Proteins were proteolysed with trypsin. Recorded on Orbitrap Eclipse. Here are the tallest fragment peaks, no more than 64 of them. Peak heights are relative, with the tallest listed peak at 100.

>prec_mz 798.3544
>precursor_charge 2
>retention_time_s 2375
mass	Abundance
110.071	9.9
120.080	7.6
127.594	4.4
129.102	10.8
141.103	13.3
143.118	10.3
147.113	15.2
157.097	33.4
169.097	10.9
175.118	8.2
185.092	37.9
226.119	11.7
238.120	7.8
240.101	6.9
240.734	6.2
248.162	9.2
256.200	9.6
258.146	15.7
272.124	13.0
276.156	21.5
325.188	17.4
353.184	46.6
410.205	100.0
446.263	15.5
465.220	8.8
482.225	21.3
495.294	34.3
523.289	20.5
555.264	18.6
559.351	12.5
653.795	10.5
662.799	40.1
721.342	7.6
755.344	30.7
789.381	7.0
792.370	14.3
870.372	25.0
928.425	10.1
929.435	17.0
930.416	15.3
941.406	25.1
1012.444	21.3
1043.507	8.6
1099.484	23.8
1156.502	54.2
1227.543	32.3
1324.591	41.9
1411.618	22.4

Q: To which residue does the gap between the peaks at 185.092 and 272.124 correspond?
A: Gap of 87.032 observed, consistent with residue mass 87.032 for serine (S).

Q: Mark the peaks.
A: 147.113 y1+ +K; 248.162 y2+ +T; 555.264 y4+ +C[Carbamidomethyl]F; 755.344 y6+ +AE; 870.372 y7+ +D; 941.406 y8+ +A; 1012.444 y9+ +A; 1099.484 y10+ +S; 1156.502 y11+ +G; 1227.543 y12+ +A; 1324.591 y13+ +P; 662.799 y13++; 1411.618 y14+ +S; 185.092 b2+ +SP; 272.124 b3+ +S; 129.102 y1-H2O+; 653.795 y13-H2O++; 157.097 a2+; 141.103 int. PA-CO; 169.097 int. PA; 226.119 int. PAG; 353.184 int. PSPA; 410.205 int. PSPAG; 120.080 imm(F)

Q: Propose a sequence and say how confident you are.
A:
1) SPSPAGSAADAEC[Carbamidomethyl]FTK - 0.99